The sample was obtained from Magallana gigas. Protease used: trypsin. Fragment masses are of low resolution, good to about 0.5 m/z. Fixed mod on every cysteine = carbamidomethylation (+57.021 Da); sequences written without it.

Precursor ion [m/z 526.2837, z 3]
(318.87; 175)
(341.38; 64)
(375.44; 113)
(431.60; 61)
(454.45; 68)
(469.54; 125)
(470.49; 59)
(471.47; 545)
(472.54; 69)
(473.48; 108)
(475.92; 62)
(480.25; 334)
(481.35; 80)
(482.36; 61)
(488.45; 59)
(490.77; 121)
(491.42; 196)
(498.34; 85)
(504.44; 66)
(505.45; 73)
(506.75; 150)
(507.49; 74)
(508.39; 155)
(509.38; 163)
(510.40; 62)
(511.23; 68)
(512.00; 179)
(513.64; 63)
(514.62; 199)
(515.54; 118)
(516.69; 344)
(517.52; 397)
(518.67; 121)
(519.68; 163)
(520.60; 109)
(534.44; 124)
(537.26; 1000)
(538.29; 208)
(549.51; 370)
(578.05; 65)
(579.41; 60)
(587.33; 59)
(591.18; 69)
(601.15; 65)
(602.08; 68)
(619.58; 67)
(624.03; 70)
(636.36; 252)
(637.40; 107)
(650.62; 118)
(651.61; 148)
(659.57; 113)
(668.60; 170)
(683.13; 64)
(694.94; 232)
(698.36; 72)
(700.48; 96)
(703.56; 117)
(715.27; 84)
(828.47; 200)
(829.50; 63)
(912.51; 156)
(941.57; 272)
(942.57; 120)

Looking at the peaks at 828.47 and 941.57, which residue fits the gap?
For a gap of 113.10, the match is leucine or isoleucine (L/I), with residue mass 113.08.

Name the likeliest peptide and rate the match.
KSDIGDVILVGGM[Oxidation]TR
Confidence in the match: 99%

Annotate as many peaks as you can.
y6^2 at 318.87 | y7^2 at 375.44 | b9^2 at 471.47 | y4 at 480.25 | b10-H2O^2 at 512.00 | y5 at 537.26 | y5 isotope at 538.29 | b11^2 at 549.51 | b12^2 at 578.05 | y12^2 at 624.03 | y6 at 636.36 | y6 isotope at 637.40 | b13^2 at 651.61 | b7-NH3 at 698.36 | b8 at 828.47 | b8 isotope at 829.50 | b9 at 941.57 | b9 isotope at 942.57

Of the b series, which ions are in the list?
b8, b9, b11, b12 and b13.